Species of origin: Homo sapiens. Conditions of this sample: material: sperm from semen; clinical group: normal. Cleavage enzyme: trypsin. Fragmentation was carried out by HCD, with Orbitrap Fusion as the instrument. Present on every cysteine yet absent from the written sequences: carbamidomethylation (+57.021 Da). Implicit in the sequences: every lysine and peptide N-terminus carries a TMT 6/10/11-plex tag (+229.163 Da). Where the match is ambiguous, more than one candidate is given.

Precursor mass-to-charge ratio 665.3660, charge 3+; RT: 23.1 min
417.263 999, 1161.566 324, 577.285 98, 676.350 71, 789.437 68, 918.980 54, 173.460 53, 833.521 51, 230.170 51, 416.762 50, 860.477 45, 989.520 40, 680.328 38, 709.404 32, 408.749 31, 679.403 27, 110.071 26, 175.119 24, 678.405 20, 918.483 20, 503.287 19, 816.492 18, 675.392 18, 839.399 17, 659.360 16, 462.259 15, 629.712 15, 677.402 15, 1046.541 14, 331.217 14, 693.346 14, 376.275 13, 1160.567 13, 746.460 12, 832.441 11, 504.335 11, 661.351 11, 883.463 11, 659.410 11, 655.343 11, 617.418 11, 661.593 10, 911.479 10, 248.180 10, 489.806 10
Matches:
1) TMDVIAEGDPGFKR [almost certain]
Modifications: only the fixed ones | Precursor error: +2.7 ppm | Explained intensity: 80% | Bonds covered: 10 of 13 | Organism: Homo sapiens | Stretches of unproven order: P10-K13
Peak identities:
| m/z | ion |
|---|---|
| 417.263 | y5^2 |
| 1161.566 | b9 |
| 577.285 | b3 |
| 676.350 | b4 |
| 789.437 | b5 |
| 833.521 | y5 |
| 230.170 | cleaved tag |
| 860.477 | b6 |
| 989.520 | b7 |
| 709.404 | y11^2 |
| 408.749 | y5-NH3^2 |
| 175.119 | y1 |
| 503.287 | y7^2 |
| 816.492 | y5-NH3 |
| 659.360 | prec-H2O^3 |
| 462.259 | b2 |
| 1046.541 | b8 |
| 331.217 | b1 |
| 832.441 | y13^2 |
| 659.410 | PGFK internal |